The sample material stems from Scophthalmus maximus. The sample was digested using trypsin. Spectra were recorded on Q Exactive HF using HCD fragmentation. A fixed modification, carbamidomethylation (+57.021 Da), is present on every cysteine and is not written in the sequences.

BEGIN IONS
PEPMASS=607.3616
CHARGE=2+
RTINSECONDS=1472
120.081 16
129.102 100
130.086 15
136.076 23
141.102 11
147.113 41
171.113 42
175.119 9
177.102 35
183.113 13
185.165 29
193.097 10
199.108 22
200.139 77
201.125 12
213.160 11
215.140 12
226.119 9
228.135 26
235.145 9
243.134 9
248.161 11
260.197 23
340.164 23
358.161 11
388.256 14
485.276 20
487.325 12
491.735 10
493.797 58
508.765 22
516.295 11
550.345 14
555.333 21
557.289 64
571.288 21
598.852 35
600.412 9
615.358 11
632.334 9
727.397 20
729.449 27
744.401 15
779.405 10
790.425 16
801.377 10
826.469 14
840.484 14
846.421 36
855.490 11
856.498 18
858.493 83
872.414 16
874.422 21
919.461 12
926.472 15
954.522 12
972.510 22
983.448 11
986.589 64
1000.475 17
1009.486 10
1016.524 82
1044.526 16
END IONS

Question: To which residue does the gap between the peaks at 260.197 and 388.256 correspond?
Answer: The gap is 128.059, which matches glutamine (Q), residue mass 128.059.

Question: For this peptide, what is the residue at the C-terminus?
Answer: Lysine (K)

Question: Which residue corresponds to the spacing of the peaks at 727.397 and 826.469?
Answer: The difference is 99.072, which corresponds to valine (V), residue mass 99.068.

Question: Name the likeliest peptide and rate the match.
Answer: NLKEEIVQLK
ID confidence: 99%

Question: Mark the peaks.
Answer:
129.10	y1-H2O
130.09	y1-NH3
147.11	y1
200.14	a2
228.14	b2
260.20	y2
388.26	y3
485.28	b4
487.33	y4
493.80	y8 2+
550.35	y9 2+
598.85	parent-NH3 2+
600.41	y5
727.40	b6
729.45	y6
826.47	b7
840.48	y7-H2O
858.49	y7
954.52	b8
986.59	y8

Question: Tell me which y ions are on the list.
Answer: y1, y2, y3, y4, y5, y6, y7, y8 and y9.

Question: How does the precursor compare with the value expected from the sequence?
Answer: With a calculated m/z of 607.3612, the error comes to +0.7 ppm.

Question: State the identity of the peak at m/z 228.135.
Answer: m/z 228.135 is labelled b2, which refers to the first 2 residues (NL), charge 1+.

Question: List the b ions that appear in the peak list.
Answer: b2, b4, b6, b7 and b8.